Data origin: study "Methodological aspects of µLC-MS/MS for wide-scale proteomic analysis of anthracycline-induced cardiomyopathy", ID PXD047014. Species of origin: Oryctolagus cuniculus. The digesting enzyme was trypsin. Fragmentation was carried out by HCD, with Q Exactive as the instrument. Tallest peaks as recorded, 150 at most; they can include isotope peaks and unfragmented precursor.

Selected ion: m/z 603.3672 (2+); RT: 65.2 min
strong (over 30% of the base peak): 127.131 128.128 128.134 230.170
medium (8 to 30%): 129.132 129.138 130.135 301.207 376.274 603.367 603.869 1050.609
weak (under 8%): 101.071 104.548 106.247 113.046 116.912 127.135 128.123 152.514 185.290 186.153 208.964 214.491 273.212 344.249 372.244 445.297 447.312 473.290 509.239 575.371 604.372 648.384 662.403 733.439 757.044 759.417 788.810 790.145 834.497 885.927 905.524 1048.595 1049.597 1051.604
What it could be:
  [TMT6plex]-AATASQAK[TMT6plex] (confidence 99%)
Molecular formula: C46[13C]8H94N12[15N]2O16 | Monoisotopic mass: 1204.7181 Da | Matched intensity: 88% | Protein match: Serpin domain-containing protein (A0A5F9C4W7) | Organism: Oryctolagus cuniculus | Order not fixed by the main ion series: none
Fragment annotation:
imm(Q) 101.071
reporter 127.131
reporter 127.135
reporter 128.123
reporter 128.128
reporter 128.134
reporter 129.132
reporter 129.138
reporter 130.135
cleaved tag 230.170
a1 273.212
b1 301.207
a2 344.249
b2 372.244
y1 376.274
a3 445.297
y2 447.312
b3 473.290
y3 575.371
prec^2 603.367
prec^2 iso1 603.869
prec^2 iso2 604.372
y4 662.403
y5 733.439
b6 759.417
y7 905.524